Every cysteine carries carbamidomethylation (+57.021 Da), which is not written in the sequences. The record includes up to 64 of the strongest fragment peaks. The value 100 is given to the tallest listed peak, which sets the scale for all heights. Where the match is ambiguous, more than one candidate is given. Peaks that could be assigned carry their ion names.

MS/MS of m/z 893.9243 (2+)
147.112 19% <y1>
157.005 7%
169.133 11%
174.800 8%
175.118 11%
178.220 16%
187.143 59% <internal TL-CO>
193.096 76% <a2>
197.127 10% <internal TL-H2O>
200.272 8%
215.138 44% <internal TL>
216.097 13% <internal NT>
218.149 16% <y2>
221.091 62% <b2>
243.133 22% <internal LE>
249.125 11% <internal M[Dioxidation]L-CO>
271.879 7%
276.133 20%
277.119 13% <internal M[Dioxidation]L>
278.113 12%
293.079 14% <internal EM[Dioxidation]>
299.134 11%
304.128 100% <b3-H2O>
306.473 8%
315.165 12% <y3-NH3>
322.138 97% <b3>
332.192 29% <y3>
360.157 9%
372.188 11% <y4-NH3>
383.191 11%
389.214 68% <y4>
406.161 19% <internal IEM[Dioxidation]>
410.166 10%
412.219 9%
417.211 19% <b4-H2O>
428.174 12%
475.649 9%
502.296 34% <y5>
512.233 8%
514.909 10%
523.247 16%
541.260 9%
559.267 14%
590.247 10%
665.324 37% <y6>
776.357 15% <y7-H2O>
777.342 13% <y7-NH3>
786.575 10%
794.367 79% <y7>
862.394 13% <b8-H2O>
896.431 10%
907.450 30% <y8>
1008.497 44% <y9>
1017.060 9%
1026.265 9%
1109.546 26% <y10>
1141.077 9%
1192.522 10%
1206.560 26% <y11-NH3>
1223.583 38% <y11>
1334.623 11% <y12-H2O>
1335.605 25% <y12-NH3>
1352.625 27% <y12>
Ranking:
1. GYTLENTTIEM[Dioxidation]LGNAK (0.90)
Theoretical neutral mass: 1785.8455 Da
Precursor error: -6.4 ppm
Explained intensity: 79%
Organism: Flavobacterium johnsoniae
Precursor neutral mass: 1785.834 Da
Order taken from the database: G1-Y2

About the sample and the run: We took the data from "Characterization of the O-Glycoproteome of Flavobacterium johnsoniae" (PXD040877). In terms of species, the sample is from Flavobacterium johnsoniae UW101. Sample conditions: strain: UW101; material: soluble fraction; extract: SDS-PAGE gel bands, trypsin digest. The digesting enzyme was trypsin. The instrument in this experiment was Orbitrap Fusion Lumos.